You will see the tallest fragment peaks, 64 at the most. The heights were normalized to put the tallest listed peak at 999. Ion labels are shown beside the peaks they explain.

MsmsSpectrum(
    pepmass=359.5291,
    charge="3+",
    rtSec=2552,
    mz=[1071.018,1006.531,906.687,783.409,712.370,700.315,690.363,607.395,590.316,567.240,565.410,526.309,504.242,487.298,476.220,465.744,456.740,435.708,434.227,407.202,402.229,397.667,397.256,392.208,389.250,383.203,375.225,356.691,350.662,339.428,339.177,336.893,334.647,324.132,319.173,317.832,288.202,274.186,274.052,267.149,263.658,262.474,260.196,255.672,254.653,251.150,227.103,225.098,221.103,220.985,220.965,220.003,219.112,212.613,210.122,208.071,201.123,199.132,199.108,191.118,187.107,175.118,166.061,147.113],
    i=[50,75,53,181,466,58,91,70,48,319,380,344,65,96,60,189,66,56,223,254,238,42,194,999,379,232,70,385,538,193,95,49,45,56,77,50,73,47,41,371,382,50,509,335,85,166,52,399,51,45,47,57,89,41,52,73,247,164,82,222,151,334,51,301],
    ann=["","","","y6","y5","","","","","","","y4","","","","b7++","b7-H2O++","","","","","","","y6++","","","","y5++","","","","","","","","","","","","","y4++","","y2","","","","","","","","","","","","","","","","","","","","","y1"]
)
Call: HRAWHQ[Deamidated]LK
Estimated probability: 65%
Precursor neutral mass: 1075.565 Da

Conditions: Species: Homo sapiens. Experimental condition: strain: NB4; material: cells; medium: RPMI-1640; method: label-free nanoLC-MS/MS, Q Exactive, Top10 HCD. Fragmentation | HCD.